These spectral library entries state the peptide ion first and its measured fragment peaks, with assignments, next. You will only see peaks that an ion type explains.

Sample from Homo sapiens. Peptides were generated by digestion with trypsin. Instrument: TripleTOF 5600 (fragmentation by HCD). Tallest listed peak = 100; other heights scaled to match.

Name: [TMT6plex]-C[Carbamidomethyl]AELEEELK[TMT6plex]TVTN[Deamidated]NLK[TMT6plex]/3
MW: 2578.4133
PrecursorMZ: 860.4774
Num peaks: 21
230.170 100 intact tag
362.207 9 a1
376.277 18 y1
390.202 12 b1
433.242 3 a2
461.239 6 b2
489.361 7 y2
562.289 5 a3
590.282 17 b3
603.404 21 y3
701.408 8 y4-NH3
718.428 6 y4
780.923 3 b9^2
819.475 5 y5
831.448 3 b10^2
933.460 3 a6
961.450 8 b6
1019.602 3 y7
1062.500 3 a7
1090.486 10 b7
1203.570 3 b8
Estimated confidence: 98%

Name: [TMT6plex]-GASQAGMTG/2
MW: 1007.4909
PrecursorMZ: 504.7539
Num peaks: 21
159.076 15 y2-H2O
177.086 42 y2
230.170 32 intact tag
287.192 7 b1
290.116 15 y3-H2O
330.233 8 a2
347.138 5 y4-H2O
358.229 21 b2
417.265 8 a3
427.249 9 b3-H2O
445.261 30 b3
545.325 22 a4
555.308 7 b4-H2O
573.320 81 b4
616.362 16 a5
644.357 43 b5
673.381 9 a6
684.357 5 b6-NH3
701.379 100 b6
804.423 10 a7
832.415 5 b7
Estimated confidence: 99%